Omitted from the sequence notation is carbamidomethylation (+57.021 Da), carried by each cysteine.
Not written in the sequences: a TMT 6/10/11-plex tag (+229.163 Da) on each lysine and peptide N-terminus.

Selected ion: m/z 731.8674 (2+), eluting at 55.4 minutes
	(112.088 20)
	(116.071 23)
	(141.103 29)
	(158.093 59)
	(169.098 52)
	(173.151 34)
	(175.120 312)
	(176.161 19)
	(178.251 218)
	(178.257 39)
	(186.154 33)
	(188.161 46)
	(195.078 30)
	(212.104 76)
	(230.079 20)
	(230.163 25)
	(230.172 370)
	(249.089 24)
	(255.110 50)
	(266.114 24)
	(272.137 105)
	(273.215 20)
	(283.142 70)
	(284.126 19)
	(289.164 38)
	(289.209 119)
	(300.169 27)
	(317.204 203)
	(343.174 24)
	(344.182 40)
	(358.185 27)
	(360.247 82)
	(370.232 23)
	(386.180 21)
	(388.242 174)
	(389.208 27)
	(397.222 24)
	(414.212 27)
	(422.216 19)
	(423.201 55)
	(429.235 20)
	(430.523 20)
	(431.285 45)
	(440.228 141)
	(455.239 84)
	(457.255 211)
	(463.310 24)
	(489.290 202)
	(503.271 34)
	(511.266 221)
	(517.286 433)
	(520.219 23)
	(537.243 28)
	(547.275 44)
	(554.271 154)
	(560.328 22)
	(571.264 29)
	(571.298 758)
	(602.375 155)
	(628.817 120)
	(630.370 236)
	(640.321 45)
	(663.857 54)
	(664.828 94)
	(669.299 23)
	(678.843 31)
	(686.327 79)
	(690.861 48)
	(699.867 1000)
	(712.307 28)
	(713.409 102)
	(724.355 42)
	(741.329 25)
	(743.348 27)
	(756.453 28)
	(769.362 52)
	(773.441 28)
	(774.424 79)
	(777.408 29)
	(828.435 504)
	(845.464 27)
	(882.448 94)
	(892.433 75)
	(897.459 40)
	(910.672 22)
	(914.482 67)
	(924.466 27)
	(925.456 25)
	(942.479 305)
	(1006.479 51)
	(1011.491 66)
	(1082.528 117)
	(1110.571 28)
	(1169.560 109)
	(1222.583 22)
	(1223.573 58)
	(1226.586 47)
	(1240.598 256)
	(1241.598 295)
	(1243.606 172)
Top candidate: SAELM[+15.9949]DNPANR
Chance of being right: 0.99
Modifications: oxidation on M5
Formula: C56[13C]4H100N17[15N]O22S
Calculated monoisotopic mass: 1461.7085 Da
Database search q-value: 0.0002
Observed mass: 1461.720 Da
Order not fixed by the main ion series: P8-A9
Marked peaks:
immonium R-NH3	112.09
y1-NH3	158.09
y1	175.12
cleaved tag	230.17
y2-NH3	272.14
internal NPA	283.14
y2	289.16
a1	289.21
b1	317.20
y3-NH3	343.17
a2	360.25
b2-H2O	370.23
b2	388.24
y4-NH3	440.23
y4	457.26
a3	489.29
b3	517.29
y5-NH3	554.27
y5	571.30
a4	602.38
b4	630.37
y6-NH3	669.30
y6	686.33
precursor-CH4SO++	699.87
b5-CH4SO	713.41
y7-CH4SO	769.36
b5	777.41
b6-CH4SO	828.44
y8-CH4SO	882.45
b6	892.43
b7-CH4SO	942.48
b7	1006.48
y9-CH4SO	1011.49
y10-CH4SO	1082.53
b9-CH4SO	1110.57

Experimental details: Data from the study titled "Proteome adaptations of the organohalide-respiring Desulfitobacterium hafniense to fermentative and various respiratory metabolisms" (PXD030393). The sample was obtained from Desulfitobacterium hafniense DCB-2. Sample details: strain: DCB-2; material: cells; extract: OFF-Gel peptide fraction; fraction: 01. Digested with trypsin. The fragmentation method was HCD, and the measurements were made on Orbitrap Fusion Lumos.